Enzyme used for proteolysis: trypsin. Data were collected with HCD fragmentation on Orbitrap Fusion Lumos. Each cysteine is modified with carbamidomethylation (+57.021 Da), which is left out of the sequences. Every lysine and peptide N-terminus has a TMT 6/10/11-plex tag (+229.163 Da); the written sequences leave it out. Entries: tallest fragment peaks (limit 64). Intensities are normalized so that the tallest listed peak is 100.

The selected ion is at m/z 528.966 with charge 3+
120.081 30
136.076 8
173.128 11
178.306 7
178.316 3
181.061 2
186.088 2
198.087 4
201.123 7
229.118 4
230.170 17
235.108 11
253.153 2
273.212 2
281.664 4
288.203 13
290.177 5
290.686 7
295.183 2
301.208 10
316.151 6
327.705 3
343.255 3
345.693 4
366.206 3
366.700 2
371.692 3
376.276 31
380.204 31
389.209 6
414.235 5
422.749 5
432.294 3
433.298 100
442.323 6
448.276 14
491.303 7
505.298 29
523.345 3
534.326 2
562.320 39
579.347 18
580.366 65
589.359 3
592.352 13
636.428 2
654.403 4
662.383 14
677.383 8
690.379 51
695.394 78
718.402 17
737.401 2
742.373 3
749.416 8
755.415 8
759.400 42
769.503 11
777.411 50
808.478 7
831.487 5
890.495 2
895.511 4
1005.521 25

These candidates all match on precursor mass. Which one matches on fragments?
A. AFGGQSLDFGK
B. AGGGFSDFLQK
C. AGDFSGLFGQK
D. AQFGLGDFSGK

Final answer: A, AFGGQSLDFGK.

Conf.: almost certain
Ion assignments:
120.08  imm. F
173.13  int. SL-CO
186.09  int. GQ
201.12  int. SL
229.12  int. LD
230.17  tag ion
273.21  a(1)
290.69  y(3)(2+)
301.21  b(1)
316.15  int. SLD
376.28  y(1)
433.30  y(2)
448.28  b(2)
505.30  b(3)
534.33  a(4)
562.32  b(4)
580.37  y(3)
662.38  a(5)
677.38  y(4)-H2O
690.38  b(5)
695.39  y(4)
749.42  a(6)
759.40  b(6)-H2O
777.41  b(6)
808.48  y(5)
890.50  b(7)
895.51  y(6)
1005.52  b(8)